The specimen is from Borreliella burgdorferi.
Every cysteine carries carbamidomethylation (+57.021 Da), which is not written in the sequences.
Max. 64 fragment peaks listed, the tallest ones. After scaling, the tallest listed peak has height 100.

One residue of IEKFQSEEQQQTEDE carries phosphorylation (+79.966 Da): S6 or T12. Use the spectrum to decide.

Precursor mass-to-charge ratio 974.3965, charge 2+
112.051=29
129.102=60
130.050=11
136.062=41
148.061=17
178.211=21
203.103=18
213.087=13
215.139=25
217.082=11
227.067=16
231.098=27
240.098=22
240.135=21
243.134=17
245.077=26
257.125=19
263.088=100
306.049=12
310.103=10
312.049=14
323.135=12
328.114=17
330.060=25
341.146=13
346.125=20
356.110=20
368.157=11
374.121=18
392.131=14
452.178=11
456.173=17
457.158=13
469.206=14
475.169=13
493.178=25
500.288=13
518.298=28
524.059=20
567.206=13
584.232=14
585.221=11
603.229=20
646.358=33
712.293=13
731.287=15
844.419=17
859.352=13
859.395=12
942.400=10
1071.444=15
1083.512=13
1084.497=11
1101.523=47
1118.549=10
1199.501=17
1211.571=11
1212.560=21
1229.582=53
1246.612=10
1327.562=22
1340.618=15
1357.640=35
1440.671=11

The modification is assigned to S6: IEKFQS(ph)EEQQQTEDE. It is S6, and not T12, that fits y4 at 493.178, b9 at 1199.501 and b10 at 1327.562.

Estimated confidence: 99%
What each peak is: 130.050 y1-H2O | 148.061 y1 | 203.103 int(TE-CO) | 213.087 int(TE-H2O) | 215.139 a2 | 231.098 int(TE) | 243.134 b2 | 245.077 y2-H2O | 257.125 int(QQ) | 263.088 y2 | 328.114 int(TED-H2O) | 346.125 int(TED) | 374.121 y3-H2O | 392.131 y3 | 475.169 y4-H2O | 493.178 y4 | 500.288 b4-H2O | 518.298 b4 | 603.229 y5-H2O | 646.358 b5 | 731.287 y6-H2O | 844.419 b7-H3PO4 | 859.352 y7-H2O | 942.400 b7 | 1071.444 b8 | 1101.523 b9-H3PO4 | 1199.501 b9 | 1229.582 b10-H3PO4 | 1327.562 b10 | 1357.640 b11-H3PO4